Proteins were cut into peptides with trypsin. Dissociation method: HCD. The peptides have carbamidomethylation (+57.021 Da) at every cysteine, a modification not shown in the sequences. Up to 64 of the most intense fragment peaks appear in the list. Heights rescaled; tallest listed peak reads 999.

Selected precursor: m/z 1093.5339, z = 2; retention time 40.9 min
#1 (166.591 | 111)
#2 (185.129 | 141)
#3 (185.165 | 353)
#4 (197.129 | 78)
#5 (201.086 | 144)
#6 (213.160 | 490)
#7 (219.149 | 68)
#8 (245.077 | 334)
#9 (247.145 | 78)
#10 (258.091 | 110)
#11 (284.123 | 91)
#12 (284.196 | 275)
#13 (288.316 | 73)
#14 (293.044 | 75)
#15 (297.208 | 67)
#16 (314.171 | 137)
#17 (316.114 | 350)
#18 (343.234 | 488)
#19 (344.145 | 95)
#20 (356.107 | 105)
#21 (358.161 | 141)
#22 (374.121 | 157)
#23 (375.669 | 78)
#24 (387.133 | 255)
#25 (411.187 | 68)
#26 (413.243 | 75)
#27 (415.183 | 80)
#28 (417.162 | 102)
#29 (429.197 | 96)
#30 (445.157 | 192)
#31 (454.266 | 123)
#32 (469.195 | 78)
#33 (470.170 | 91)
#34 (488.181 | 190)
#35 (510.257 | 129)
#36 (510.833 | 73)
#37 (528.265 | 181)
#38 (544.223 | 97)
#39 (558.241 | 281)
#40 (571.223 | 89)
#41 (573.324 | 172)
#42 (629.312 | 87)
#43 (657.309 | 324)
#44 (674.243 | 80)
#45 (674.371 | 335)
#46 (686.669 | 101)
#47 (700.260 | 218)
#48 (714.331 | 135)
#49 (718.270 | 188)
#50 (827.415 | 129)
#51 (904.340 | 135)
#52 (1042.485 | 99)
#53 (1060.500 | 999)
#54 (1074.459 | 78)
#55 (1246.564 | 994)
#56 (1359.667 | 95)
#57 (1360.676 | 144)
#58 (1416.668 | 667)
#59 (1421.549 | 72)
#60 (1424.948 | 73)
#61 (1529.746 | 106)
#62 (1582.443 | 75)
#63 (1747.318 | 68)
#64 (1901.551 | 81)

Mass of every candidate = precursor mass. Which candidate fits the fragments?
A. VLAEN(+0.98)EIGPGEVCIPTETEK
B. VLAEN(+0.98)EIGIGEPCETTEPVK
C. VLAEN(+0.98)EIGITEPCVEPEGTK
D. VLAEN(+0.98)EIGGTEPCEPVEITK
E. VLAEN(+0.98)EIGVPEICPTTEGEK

Chosen: B (VLAEN(+0.98)EIGIGEPCETTEPVK). Looking at matched b and y ions, we get 9 for A, 13 for B, 10 for C, 9 for D and 9 for E.

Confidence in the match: near certain, 99%
Peaks accounted for: 343.23: y3, 573.32: y5, 674.37: y6, 1060.50: y9, 1246.56: y11, 1416.67: y13, 1529.75: y14, 213.16: b2, 284.20: b3, 413.24: b4, 528.27: b5, 657.31: b6, 827.42: b8, 454.27: y4-H2O, 1042.49: y9-H2O, 510.26: b5-H2O, 185.17: a2, 629.31: a6, 185.13: int LA, 197.13: int PV, 201.09: int AE, 245.08: int EN(+0.98), 258.09: int PC, 284.12: int GEP, 314.17: int LAE, 316.11: int AEN(+0.98), 356.11: int EN(+0.98)E-H2O, 358.16: int N(+0.98)EI, 374.12: int EN(+0.98)E, 387.13: int EPC, 415.18: int N(+0.98)EIG, 429.20: int LAEN(+0.98), 445.16: int AEN(+0.98)E, 488.18: int PCET, 718.27: int PCETTE